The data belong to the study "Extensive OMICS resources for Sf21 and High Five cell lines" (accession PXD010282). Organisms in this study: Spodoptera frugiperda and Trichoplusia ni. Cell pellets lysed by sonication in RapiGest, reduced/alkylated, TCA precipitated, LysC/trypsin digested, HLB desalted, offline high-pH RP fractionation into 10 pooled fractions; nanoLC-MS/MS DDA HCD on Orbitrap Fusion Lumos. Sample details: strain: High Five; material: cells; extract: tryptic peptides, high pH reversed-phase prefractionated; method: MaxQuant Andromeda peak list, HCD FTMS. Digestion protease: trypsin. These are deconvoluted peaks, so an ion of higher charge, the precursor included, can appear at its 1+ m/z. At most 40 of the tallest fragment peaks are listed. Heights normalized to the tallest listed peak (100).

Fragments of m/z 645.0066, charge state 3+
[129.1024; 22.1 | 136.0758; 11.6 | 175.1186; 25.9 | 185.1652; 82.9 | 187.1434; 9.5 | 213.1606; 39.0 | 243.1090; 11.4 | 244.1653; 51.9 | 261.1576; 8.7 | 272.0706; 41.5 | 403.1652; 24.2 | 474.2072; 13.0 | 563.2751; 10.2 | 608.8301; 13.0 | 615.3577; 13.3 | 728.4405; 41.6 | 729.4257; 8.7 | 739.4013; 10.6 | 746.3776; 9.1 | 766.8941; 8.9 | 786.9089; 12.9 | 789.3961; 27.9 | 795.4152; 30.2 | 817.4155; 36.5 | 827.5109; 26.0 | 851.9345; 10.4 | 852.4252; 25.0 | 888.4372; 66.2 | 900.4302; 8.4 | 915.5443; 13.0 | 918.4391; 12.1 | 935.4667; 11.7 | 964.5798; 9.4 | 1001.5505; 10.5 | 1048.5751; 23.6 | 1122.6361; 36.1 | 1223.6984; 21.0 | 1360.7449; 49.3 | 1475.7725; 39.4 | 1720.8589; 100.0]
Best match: LVMNN(deam)HTGTHVLNNVLR, 0.50; or LVMN(deam)NHTGTHVLNNVLR, 0.45
Peak identities for the leading candidate: y1 175.1186; a2 185.1652; b2 213.1606; y5 615.3577; y6 728.4405; y14-NH3^2 786.9089; y14^2 795.4152; y7 827.5109; y15-H2O^2 851.9345; y15-NH3^2 852.4252; y8 964.5798; y9-NH3 1048.5751; y10 1122.6361; y11 1223.6984; y12 1360.7449; y13 1475.7725; y15 1720.8589